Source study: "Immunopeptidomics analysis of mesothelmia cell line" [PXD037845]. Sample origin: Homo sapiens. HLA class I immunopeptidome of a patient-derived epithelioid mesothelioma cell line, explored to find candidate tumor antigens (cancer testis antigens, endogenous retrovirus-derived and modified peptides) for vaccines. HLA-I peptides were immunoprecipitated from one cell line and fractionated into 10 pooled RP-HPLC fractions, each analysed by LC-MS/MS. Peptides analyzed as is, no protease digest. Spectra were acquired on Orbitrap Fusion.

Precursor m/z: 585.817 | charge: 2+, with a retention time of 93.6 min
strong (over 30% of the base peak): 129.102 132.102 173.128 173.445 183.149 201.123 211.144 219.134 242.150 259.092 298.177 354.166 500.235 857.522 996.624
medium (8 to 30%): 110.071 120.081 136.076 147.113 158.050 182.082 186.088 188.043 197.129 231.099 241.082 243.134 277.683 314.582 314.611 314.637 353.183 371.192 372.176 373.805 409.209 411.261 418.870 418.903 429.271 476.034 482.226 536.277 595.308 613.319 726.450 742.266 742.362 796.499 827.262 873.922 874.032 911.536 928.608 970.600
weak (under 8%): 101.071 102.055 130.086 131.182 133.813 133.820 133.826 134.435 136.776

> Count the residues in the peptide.
It has 10 residues.

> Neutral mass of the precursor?
Subtract 1.00728 from the m/z and multiply the result by 2: 1169.619 Da.

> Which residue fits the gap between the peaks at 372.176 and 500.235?
Spacing 128.059 -> glutamine (Q), residue mass 128.059.

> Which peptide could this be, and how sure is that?
EELQIEPLSL
Confidence: 99%
Could also be: none in contention

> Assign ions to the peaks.
132.102 = y1 +L, 219.134 = y2 +S, 429.271 = y4 +PL, 259.092 = b2 +EE, 372.176 = b3 +L, 500.235 = b4 +Q, 613.319 = b5 +I, 742.362 = b6 +E, 201.123 = y2-H2O, 411.261 = y4-H2O, 241.082 = b2-H2O, 354.166 = b3-H2O, 482.226 = b4-H2O, 595.308 = b5-H2O, 102.055 = a1, 231.099 = a2, 298.177 = PLS internal, 353.183 = ELQ-H2O internal, 371.192 = ELQ internal, 101.071 = Imm-Q